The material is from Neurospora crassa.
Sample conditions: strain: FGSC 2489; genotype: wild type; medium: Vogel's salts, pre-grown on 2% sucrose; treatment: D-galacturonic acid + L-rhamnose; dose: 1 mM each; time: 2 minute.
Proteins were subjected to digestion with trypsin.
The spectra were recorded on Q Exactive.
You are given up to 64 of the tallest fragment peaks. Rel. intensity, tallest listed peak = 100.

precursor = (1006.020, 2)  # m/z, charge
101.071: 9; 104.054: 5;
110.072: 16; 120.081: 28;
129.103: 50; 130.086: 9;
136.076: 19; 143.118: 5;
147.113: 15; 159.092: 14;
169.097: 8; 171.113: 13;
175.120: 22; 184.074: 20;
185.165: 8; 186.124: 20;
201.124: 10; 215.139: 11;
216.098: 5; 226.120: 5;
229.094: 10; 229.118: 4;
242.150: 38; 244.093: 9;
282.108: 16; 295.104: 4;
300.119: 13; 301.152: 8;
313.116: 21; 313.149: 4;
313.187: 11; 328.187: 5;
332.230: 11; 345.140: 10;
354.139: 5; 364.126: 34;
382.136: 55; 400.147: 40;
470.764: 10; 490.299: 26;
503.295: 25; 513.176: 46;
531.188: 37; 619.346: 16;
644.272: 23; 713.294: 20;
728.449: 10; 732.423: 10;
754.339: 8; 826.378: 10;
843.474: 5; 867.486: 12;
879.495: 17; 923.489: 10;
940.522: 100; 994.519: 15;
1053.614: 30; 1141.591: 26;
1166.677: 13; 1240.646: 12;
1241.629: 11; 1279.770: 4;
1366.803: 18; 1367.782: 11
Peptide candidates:
1) AGIATNNEVFDFLESAGKK	90%
Modified residues: none | Molecular formula: C89H139N23O30 | Calculated mass: 2010.0058 Da | Share of listed intensity explained: 27% | Source protein: Aconitate hydratase, mitochondrial (NCU04280, Q1K789) | Measured neutral mass: 2010.025 Da | Stretches of unproven order: A1-I3, T5-V9, S15-A16, G17-K18
Peak assignments: y1 at 147.113 | y3 at 332.230 | y5 at 490.299 | y6 at 619.346 | y7 at 732.423 | y8 at 879.495 | y9 at 994.519 | y10 at 1141.591 | b3 at 242.150 | b4 at 313.187 | y1-H2O at 129.103 | y1-NH3 at 130.086 | b8-NH3 at 754.339 | a2 at 101.071 | internal-SAG at 216.098 | internal-ESAG at 345.140 | Imm-F at 120.081